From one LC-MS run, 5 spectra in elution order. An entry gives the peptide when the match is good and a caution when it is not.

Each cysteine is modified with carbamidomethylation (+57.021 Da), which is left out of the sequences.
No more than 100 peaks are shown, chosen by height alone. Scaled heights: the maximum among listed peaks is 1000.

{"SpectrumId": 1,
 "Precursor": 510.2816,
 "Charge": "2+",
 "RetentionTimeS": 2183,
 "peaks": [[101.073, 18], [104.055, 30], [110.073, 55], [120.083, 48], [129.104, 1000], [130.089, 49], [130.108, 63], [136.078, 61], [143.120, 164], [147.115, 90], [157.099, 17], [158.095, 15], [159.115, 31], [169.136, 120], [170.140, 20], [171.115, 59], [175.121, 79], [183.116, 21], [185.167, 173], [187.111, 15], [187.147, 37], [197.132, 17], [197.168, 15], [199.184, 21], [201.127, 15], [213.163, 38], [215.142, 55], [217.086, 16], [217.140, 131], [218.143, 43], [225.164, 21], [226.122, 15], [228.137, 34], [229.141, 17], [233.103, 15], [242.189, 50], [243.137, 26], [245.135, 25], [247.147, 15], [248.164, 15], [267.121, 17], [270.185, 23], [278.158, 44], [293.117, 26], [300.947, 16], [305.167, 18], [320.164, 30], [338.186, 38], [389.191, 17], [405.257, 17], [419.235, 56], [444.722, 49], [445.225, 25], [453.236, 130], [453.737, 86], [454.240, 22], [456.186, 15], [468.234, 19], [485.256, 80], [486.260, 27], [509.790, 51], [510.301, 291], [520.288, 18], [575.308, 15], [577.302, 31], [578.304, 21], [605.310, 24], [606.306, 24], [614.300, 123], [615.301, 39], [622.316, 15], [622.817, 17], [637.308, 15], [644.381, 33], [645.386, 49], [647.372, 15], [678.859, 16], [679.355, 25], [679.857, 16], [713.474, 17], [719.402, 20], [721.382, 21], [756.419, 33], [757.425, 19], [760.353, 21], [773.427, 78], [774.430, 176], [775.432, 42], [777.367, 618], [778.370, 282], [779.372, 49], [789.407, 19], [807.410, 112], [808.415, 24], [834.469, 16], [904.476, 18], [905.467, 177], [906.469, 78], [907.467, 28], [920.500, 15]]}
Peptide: IKYEYFR isolated at M+1
Match confidence: 98%
Mods: none
Assignments: 175.121: y1+ | 485.256: y3+ | 614.300: y4+ | 777.367: y5+ | 389.191: y5++ | 905.467: y6+ | 453.236: y6++ | 242.189: b2+ | 405.257: b3+ | 158.095: y1-NH3+ | 305.167: y2-NH3+ | 468.234: y3-NH3+ | 444.722: y6-NH3++ | 225.164: b2-NH3+ | 679.355: b5-H2O+ | 456.186: YEY internal | 120.083: imm F | 136.078: imm Y | 445.225: y6-NH3++ M+1 | 453.737: y6++ M+1 | 454.240: y6++ M+2 | 486.260: y3+ M+1 | 615.301: y4+ M+1 | 778.370: y5+ M+1 | 779.372: y5+ M+2 | 906.469: y6+ M+1 | 907.467: y6+ M+2

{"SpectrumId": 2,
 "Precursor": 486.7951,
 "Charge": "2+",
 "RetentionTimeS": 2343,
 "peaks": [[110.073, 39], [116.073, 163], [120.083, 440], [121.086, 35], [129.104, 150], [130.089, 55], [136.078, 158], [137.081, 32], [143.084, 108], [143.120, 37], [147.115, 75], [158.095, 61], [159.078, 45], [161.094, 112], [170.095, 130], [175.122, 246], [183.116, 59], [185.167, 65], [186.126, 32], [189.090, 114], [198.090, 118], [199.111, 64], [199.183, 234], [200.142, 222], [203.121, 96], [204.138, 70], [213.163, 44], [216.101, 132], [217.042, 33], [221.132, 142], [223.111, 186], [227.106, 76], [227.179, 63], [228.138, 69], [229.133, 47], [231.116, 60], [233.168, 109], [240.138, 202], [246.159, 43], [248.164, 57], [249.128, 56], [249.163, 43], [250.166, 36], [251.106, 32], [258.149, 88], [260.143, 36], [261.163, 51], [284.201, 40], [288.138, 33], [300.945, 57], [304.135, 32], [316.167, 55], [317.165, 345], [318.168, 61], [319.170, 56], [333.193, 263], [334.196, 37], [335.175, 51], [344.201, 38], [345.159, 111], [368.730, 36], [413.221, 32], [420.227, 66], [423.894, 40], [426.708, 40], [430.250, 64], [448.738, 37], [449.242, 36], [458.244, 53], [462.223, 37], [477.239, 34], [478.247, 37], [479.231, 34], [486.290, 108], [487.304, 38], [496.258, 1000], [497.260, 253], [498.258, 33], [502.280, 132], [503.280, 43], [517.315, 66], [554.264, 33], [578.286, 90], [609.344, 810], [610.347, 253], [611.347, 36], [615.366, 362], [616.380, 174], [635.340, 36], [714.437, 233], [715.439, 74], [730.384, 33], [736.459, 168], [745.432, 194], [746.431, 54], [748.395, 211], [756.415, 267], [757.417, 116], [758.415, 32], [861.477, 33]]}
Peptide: GSIVLNVNR isolated at M+1
Match confidence: 75%
Could also be: other - 25%
Assignments: 175.122: y1+ | 502.280: y4+ | 615.366: y5+ | 714.437: y6+ | 258.149: b3+ | 158.095: y1-NH3+ | 240.138: b3-H2O+ | 486.290: prec++ | 503.280: y4+ M+1 | 715.439: y6+ M+1

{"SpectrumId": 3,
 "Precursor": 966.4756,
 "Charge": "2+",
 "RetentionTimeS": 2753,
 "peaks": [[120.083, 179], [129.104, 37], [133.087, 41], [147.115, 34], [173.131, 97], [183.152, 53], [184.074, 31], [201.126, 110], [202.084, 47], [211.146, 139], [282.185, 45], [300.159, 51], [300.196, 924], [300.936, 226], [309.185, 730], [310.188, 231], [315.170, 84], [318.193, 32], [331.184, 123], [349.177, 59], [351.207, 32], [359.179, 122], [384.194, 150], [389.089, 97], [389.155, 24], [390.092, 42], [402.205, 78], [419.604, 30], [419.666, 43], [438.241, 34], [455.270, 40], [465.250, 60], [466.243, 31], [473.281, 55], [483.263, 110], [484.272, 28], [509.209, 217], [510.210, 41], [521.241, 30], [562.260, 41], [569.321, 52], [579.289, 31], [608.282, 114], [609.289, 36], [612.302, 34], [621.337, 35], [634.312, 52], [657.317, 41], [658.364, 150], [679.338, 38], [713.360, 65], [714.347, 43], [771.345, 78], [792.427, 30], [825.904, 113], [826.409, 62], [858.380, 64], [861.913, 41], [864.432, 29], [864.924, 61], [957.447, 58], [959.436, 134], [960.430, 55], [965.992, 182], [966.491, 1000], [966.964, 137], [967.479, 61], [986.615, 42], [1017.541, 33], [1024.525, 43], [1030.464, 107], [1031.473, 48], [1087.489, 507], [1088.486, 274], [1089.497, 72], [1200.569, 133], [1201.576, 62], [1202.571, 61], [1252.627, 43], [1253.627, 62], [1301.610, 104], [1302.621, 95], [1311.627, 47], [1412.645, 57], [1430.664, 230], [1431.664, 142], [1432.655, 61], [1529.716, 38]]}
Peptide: SLNSVETLGATSYVCSDK isolated at M+1
Match confidence: 99%
Mods: only the fixed ones
Assignments: 147.115: y1+ | 349.177: y3+ | 509.209: y4+ | 608.282: y5+ | 771.345: y6+ | 858.380: y7+ | 959.436: y8+ | 1030.464: y9+ | 1087.489: y10+ | 1200.569: y11+ | 1301.610: y12+ | 1430.664: y13+ | 1529.716: y14+ | 201.126: b2+ | 315.170: b3+ | 402.205: b4+ | 129.104: y1-H2O+ | 1412.645: y13-H2O+ | 384.194: b4-H2O+ | 483.263: b5-H2O+ | 612.302: b6-H2O+ | 713.360: b7-H2O+ | 714.347: b7-NH3+ | 173.131: a2+ | 957.447: prec-NH3++ | 510.210: SYVC internal | 609.289: y5+ M+1 | 1031.473: y9+ M+1 | 1088.486: y10+ M+1 | 1089.497: y10+ M+2 | 1201.576: y11+ M+1 | 1202.571: y11+ M+2 | 1302.621: y12+ M+1 | 1431.664: y13+ M+1 | 1432.655: y13+ M+2

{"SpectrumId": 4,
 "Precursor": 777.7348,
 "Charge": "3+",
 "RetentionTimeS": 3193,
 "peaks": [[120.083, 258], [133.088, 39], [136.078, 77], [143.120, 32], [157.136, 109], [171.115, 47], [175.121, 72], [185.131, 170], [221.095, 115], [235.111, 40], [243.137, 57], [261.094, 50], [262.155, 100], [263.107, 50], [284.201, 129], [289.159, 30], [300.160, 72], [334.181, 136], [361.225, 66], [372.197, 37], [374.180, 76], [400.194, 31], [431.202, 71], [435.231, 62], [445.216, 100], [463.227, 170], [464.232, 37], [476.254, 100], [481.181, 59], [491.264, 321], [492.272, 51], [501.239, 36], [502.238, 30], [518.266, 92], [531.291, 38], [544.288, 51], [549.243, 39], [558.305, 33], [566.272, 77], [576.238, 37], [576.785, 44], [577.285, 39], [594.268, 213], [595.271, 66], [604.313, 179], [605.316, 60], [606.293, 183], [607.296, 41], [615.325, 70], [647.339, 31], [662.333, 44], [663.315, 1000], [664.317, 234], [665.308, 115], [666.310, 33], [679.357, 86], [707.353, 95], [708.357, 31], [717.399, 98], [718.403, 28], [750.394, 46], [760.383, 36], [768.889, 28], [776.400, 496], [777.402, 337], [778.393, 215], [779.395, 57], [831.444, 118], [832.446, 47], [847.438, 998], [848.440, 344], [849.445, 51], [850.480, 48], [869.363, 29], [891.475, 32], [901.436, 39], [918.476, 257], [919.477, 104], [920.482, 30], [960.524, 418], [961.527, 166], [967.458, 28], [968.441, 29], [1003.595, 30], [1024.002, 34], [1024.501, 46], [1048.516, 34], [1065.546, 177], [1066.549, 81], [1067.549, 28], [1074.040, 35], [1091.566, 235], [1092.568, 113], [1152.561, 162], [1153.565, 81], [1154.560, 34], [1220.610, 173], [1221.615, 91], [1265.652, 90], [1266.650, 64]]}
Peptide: ALVLGEHCGSAGLFSNLQDVSR isolated at M+1
Match confidence: 99%
Mods: only the fixed ones
Assignments: 175.121: y1+ | 262.155: y2+ | 361.225: y3+ | 476.254: y4+ | 604.313: y5+ | 717.399: y6+ | 831.444: y7+ | 918.476: y8+ | 1065.546: y9+ | 967.458: y18++ | 1024.002: y19++ | 185.131: b2+ | 284.201: b3+ | 1152.561: b12+ | 576.785: b12++ | 1265.652: b13+ | 1048.516: y9-NH3+ | 157.136: a2+ | 777.402: prec+++ | 300.160: LGE internal | 120.083: imm F | 577.285: b12++ M+1 | 605.316: y5+ M+1 | 718.403: y6+ M+1 | 832.446: y7+ M+1 | 919.477: y8+ M+1 | 920.482: y8+ M+2 | 1024.501: y19++ M+1 | 1066.549: y9+ M+1 | 1067.549: y9+ M+2 | 1153.565: b12+ M+1 | 1154.560: b12+ M+2 | 1266.650: b13+ M+1

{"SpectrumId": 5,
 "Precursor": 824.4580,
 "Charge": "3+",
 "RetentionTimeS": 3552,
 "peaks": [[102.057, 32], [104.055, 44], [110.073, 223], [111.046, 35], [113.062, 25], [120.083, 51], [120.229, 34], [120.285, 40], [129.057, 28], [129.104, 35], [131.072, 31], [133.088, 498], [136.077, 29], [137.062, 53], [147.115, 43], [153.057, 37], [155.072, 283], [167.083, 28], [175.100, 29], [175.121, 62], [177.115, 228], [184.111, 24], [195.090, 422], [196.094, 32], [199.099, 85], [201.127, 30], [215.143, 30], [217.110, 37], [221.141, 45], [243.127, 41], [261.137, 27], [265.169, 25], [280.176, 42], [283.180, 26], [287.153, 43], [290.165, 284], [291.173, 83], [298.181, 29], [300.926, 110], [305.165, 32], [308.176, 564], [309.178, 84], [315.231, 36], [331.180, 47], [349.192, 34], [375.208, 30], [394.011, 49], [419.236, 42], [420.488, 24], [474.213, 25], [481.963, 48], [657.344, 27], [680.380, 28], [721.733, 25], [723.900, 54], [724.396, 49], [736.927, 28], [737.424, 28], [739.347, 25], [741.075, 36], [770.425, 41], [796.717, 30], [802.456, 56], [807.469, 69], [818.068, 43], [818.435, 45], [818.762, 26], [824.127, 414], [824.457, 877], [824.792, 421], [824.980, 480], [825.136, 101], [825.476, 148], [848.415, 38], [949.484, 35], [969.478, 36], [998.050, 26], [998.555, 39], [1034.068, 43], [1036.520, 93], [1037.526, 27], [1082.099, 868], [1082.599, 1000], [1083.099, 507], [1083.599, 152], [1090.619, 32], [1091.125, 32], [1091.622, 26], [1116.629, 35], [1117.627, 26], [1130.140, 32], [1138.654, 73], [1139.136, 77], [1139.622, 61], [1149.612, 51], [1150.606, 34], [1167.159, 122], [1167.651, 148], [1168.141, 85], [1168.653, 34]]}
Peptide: none found

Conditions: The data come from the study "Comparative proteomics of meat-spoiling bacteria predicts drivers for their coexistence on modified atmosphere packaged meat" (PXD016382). Sample conditions: material: bacterial cells; medium: meat simulation medium; time: exponential growth phase. Protein cleavage by trypsin. These are HCD spectra acquired on Q Exactive HF-X.